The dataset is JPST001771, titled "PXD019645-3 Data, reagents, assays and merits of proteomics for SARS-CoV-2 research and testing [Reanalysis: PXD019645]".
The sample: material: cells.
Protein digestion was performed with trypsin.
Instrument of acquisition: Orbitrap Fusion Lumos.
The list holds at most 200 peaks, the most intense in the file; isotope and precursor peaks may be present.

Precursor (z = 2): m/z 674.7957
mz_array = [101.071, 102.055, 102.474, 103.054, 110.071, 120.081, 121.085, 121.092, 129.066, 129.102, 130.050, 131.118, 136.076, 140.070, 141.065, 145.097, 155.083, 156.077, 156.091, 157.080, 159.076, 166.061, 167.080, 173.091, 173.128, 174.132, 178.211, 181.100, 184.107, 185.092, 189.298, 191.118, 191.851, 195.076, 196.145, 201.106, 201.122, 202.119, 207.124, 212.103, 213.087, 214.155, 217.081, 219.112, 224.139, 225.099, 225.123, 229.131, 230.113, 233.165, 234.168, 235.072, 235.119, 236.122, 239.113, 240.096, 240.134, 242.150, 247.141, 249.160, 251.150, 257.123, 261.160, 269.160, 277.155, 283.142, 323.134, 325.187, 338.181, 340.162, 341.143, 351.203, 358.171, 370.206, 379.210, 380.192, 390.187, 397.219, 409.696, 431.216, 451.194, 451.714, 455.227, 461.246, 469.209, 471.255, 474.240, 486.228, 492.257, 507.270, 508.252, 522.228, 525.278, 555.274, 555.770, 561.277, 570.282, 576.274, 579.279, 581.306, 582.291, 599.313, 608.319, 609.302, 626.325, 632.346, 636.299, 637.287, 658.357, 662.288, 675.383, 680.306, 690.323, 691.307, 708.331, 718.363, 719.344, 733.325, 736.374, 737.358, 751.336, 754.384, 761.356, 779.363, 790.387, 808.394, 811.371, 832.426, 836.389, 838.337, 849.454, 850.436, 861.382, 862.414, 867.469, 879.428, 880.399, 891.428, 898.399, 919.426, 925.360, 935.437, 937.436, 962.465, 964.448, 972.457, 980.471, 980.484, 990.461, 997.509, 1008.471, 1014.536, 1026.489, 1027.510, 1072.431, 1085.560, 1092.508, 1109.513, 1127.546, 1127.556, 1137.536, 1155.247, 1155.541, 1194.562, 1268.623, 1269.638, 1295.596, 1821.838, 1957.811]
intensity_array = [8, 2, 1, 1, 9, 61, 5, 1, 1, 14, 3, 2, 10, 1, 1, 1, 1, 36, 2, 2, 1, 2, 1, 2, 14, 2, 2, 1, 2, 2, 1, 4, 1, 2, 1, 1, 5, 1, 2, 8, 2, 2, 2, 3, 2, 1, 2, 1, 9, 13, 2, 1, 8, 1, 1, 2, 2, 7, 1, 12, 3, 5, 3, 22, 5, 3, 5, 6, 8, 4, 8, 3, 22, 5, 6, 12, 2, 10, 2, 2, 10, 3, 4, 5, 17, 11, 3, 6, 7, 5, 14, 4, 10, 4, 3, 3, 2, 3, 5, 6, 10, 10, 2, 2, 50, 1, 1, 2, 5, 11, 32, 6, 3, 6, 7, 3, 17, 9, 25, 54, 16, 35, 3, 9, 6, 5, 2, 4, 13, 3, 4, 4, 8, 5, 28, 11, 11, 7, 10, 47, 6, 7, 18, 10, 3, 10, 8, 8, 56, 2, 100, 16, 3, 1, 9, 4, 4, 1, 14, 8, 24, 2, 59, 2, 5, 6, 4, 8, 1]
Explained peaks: 101.07 (Q immonium), 120.08 (F immonium), 121.09 (F immonium isotope), 136.08 (Y immonium), 249.16 (a2+), 277.16 (b2+), 461.25 (y4+), 576.27 (y5+), 691.31 (y6+), 838.34 (y7+), 925.36 (y8+), 1072.43 (y9+)
Interpretation: LYFSM[+15.9949]DDGQTR, probability 90%
Mods: oxidation on M5 | Chemical formula: C57H85N15O21S | Matched intensity: 9% | Bonds covered: 6 of 10 | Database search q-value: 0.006 | Precursor neutral mass: 1347.577 Da | Order not fixed by the main ion series: L1-Y2, G8-R11